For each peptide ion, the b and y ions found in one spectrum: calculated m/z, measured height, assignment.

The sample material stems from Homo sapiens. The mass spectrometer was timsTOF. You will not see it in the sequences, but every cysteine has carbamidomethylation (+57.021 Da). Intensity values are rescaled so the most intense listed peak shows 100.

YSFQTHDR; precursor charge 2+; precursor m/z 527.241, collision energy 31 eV
251.103 ... 33.3 [b2];
290.146 ... 52.3 [y2];
398.171 ... 16.9 [b3];
427.205 ... 35.4 [y3];
526.230 ... 25.1 [b4];
528.253 ... 100.0 [y4];
627.277 ... 14.9 [b5];
656.311 ... 89.7 [y5];
803.379 ... 67.7 [y6];
879.363 ... 25.6 [b7];
890.411 ... 45.1 [y7]

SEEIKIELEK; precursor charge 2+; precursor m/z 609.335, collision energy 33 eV
346.124 ... 68.4 [b3];
389.239 ... 45.6 [y3];
459.209 ... 7.9 [b4];
518.282 ... 56.2 [y4];
587.304 ... 100.0 [b5];
759.461 ... 24.6 [y6];
829.430 ... 50.9 [b7];
872.545 ... 41.2 [y7];
942.514 ... 50.0 [b8];
1001.588 ... 25.4 [y8]

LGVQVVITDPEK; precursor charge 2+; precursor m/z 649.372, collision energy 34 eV
276.155 ... 68.0 [y2];
373.208 ... 57.0 [y3];
398.240 ... 93.0 [b4];
488.235 ... 54.7 [y4];
497.308 ... 82.8 [b5];
589.283 ... 25.0 [y5];
596.377 ... 43.0 [b6];
702.367 ... 100.0 [y6];
709.461 ... 24.2 [b7];
801.435 ... 82.8 [y7];
900.504 ... 87.5 [y8];
1028.562 ... 29.7 [y9];
1151.631 ... 20.3 [b11];
1184.652 ... 41.4 [y11]

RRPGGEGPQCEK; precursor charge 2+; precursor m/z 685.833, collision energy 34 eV
653.348 ... 62.4 [b6];
718.319 ... 98.7 [y6];
807.422 ... 42.8 [b8];
847.361 ... 64.9 [y7];
904.383 ... 79.2 [y8];
935.481 ... 100.0 [b9];
1058.457 ... 72.7 [y10]

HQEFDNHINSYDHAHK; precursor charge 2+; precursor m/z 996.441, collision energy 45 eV
395.167 ... 60.2 [b3];
492.268 ... 89.8 [y4];
542.236 ... 78.4 [b4];
607.295 ... 100.0 [y5];
657.263 ... 98.9 [b5];
771.306 ... 87.5 [b6];
1084.517 ... 10.2 [y9];
1135.492 ... 72.7 [b9]

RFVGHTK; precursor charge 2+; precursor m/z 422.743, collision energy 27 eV
248.160 ... 42.1 [y2];
385.219 ... 33.9 [y3];
403.245 ... 42.1 [b3];
460.267 ... 62.0 [b4];
541.309 ... 47.9 [y5];
597.326 ... 100.0 [b5];
688.378 ... 28.1 [y6];
698.373 ... 26.3 [b6]

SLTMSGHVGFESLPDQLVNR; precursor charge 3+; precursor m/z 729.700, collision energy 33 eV
289.162 ... 44.3 [y2];
302.171 ... 21.4 [b3];
388.230 ... 57.2 [y3];
421.230 ... 71.6 [y7(2+)];
477.772 ... 34.8 [y8(2+)];
501.314 ... 40.3 [y4];
509.245 ... 31.3 [b10(2+)];
520.244 ... 33.3 [b5];
573.766 ... 10.4 [b11(2+)];
617.282 ... 28.9 [b12(2+)];
629.373 ... 35.3 [y5];
673.824 ... 37.8 [b13(2+)];
714.324 ... 17.9 [b7];
722.350 ... 48.3 [b14(2+)];
744.400 ... 34.8 [y6];
813.392 ... 22.4 [b8];
841.453 ... 100.0 [y7];
870.414 ... 9.9 [b9];
877.945 ... 37.3 [y16(2+)];
900.435 ... 35.3 [b17(2+)];
943.465 ... 40.8 [y17(2+)];
954.537 ... 44.8 [y8];
993.989 ... 26.9 [y18(2+)];
1041.569 ... 25.4 [y9];
1233.557 ... 33.3 [b12];
1346.641 ... 39.8 [b13]

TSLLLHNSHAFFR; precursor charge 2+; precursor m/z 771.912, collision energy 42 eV
302.171 ... 100.0 [b3];
415.255 ... 57.7 [b4];
469.256 ... 9.6 [y3];
665.398 ... 71.1 [b6];
677.352 ... 93.3 [y5];
764.384 ... 64.4 [y6];
779.441 ... 45.2 [b7];
878.427 ... 95.2 [y7];
1015.486 ... 49.0 [y8];
1128.570 ... 45.2 [y9];
1241.654 ... 48.1 [y10];
1354.738 ... 55.8 [y11]

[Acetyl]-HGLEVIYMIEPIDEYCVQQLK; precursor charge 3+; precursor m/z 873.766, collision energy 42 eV
260.197 ... 14.3 [y2];
388.210 ... 26.5 [y6(2+)];
388.255 ... 47.4 [y3];
469.742 ... 44.8 [y7(2+)];
516.314 ... 51.8 [y4];
615.382 ... 43.5 [y5];
696.845 ... 100.0 [y11(2+)];
761.366 ... 29.1 [y12(2+)];
775.413 ... 40.9 [y6];
817.908 ... 33.5 [y13(2+)];
854.441 ... 23.9 [b7];
938.476 ... 30.0 [y7];
985.481 ... 23.0 [b8];
1067.519 ... 66.1 [y8];
1098.565 ... 24.4 [b9];
1182.546 ... 50.0 [y9];
1227.608 ... 21.7 [b10];
1295.630 ... 4.3 [y10];
1392.683 ... 30.0 [y11];
1521.725 ... 20.4 [y12]

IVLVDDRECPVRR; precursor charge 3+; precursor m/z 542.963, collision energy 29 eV
213.160 ... 44.6 [b2];
326.244 ... 36.9 [b3];
344.190 ... 40.0 [y5(2+)];
486.761 ... 64.6 [y7(2+)];
544.275 ... 75.4 [y8(2+)];
601.788 ... 61.5 [y9(2+)];
651.323 ... 62.5 [y10(2+)];
655.366 ... 12.3 [b6];
687.372 ... 23.6 [y5];
707.865 ... 100.0 [y11(2+)];
726.885 ... 32.3 [b12(2+)];
757.399 ... 17.9 [y12(2+)];
940.510 ... 24.1 [b8]

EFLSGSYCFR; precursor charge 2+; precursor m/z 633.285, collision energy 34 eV
277.118 ... 100.0 [b2];
645.281 ... 57.3 [y4];
732.313 ... 73.8 [y5];
789.335 ... 43.7 [y6];
876.367 ... 64.1 [y7];
989.451 ... 42.7 [y8]

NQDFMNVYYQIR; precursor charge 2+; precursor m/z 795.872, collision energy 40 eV
288.203 ... 18.9 [y2];
358.136 ... 51.4 [b3];
416.262 ... 25.5 [y3];
505.204 ... 46.9 [b4];
579.325 ... 3.7 [y4];
636.245 ... 11.9 [b5];
742.388 ... 100.0 [y5];
841.457 ... 21.0 [y6];
849.356 ... 33.7 [b7];
955.500 ... 25.9 [y7];
1086.540 ... 25.9 [y8];
1233.609 ... 32.5 [y9];
1348.635 ... 3.7 [y10]

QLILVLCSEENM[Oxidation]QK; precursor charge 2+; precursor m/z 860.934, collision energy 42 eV
242.150 ... 84.0 [b2];
355.234 ... 86.2 [b3];
422.207 ... 80.9 [y3];
468.318 ... 94.7 [b4];
567.386 ... 100.0 [b5];
665.292 ... 38.3 [y5];
680.471 ... 56.4 [b6];
881.367 ... 10.6 [y7];
1041.398 ... 48.9 [y8];
1056.576 ... 12.8 [b9];
1154.482 ... 66.0 [y9];
1185.618 ... 51.1 [b10];
1253.550 ... 80.9 [y10];
1366.634 ... 22.3 [y11];
1479.718 ... 11.7 [y12]

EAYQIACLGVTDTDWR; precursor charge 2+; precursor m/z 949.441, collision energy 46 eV
361.198 ... 56.9 [y2];
364.150 ... 59.2 [b3];
492.209 ... 66.2 [b4];
577.273 ... 41.5 [y4];
605.293 ... 37.7 [b5];
676.330 ... 41.5 [b6];
692.300 ... 81.5 [y5];
793.348 ... 46.9 [y6];
836.361 ... 59.2 [b7];
892.416 ... 24.6 [y7];
949.437 ... 100.0 [y8];
949.445 ... 83.8 [b8];
1062.521 ... 39.2 [y9];
1222.552 ... 55.4 [y10];
1293.589 ... 48.5 [y11]